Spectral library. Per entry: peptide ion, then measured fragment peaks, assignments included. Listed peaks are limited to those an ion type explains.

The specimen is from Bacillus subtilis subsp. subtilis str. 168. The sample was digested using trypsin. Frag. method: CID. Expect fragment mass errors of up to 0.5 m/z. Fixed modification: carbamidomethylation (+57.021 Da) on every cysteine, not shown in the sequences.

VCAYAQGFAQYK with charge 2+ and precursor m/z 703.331
260.03/86 b2
331.11/122 b3
466.26/109 a4
509.39/171 y4
565.31/120 b5
653.88/134 y11(2+)
694.13/999 prec-18(2+)
713.42/228 y6
841.48/240 y7
912.45/300 y8
1075.57/218 y9
1146.62/491 y10
Est. probability: 0.99

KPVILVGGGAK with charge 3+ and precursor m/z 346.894
147.03/183 y1
276.44/309 b5(2+)
332.50/622 y4
389.25/999 y5
438.29/240 b4
488.38/371 y6
551.42/770 b5
Est. probability: 0.99

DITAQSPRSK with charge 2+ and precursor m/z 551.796
201.01/335 a2
229.12/121 b2
312.13/137 b3-18
330.15/110 b3
383.16/262 b4-18
387.28/123 y7(2+)
437.79/999 y8(2+)
487.30/517 y4
488.32/129 y4 M+1
494.44/497 y9(2+)
542.89/942 prec-18(2+)
574.30/781 y5
575.32/206 y5 M+1
685.40/97 y6-17
702.40/698 y6
703.48/164 y6 M+1
773.41/430 y7
774.49/136 y7 M+1
874.51/346 y8
875.53/178 y8 M+1
Est. probability: 0.99

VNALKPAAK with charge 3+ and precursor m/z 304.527
214.08/186 b2
349.92/999 y7(2+)
386.34/149 y4
398.20/337 b4
406.90/983 y8(2+)
Est. probability: 0.90